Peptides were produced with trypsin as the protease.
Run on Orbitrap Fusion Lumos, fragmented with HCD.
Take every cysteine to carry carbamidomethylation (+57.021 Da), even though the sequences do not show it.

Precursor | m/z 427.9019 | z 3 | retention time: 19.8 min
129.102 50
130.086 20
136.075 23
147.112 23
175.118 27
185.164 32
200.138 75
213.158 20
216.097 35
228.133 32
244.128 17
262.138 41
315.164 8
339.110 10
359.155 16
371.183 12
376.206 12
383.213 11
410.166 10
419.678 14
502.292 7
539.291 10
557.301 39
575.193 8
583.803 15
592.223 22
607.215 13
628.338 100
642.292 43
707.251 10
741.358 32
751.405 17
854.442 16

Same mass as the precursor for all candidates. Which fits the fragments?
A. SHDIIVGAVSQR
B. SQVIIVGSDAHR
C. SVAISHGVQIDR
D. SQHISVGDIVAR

B
Matched fragment ions of the b and y series: 1 for A, 8 for B, 3 for C and 2 for D.

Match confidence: 0.99
Assignments: 175.118: y1; 216.097: b2; 244.128: int. VGS; 315.164: b3; 359.155: int. VGSD; 371.183: y7 2+; 383.213: y3; 642.292: y6; 741.358: y7; 854.442: y8